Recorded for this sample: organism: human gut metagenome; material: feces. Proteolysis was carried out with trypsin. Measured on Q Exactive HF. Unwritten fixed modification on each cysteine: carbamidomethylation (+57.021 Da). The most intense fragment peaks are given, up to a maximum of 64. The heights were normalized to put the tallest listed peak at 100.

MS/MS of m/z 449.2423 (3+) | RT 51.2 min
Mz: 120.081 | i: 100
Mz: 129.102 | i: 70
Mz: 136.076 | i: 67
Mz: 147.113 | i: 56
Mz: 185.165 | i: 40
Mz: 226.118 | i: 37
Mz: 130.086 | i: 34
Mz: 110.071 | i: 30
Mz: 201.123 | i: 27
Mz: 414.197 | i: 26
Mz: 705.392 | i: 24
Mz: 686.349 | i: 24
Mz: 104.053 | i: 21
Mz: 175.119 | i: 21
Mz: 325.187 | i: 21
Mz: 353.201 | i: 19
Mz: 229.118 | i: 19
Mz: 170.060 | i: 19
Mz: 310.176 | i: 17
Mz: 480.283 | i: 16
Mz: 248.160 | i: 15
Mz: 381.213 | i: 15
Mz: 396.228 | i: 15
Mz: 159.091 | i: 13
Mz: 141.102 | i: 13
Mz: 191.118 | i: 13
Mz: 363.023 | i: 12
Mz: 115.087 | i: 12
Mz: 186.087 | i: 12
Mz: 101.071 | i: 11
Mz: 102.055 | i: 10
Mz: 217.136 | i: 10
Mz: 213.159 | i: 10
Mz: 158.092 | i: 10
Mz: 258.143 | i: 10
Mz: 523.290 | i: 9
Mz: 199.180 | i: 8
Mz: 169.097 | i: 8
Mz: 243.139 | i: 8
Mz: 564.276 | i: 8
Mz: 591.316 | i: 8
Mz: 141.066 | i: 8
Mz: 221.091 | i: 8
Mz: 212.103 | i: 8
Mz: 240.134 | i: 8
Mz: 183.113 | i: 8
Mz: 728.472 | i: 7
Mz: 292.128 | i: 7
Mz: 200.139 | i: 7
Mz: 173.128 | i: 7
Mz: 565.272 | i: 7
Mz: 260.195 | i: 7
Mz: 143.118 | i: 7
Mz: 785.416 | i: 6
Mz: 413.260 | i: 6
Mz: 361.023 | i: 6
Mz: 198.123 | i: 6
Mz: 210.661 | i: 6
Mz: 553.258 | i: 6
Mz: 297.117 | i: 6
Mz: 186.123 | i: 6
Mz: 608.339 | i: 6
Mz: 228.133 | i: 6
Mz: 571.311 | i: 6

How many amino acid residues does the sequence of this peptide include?
The peptide has 13 residues.

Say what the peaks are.
147.113 → y1
310.176 → y2
381.213 → y3
480.283 → y4
608.339 → y5
705.392 → y6
353.201 → y6^2+
229.118 → b2
414.197 → b4
129.102 → y1-H2O
130.086 → y1-NH3
591.316 → y5-NH3
553.258 → b6-NH3
201.123 → a2
226.118 → int(GAP)
228.133 → int(VGA)
325.187 → int(PQV)
101.071 → imm. Q
102.055 → imm. E
136.076 → imm. Y

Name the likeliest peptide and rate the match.
VEANVGAPQVAYK
ID confidence: confident

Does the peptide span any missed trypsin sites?
Count: 0.

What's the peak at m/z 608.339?
Peak at m/z 608.339, assigned y5: the last 5 residues (QVAYK), charge 1+.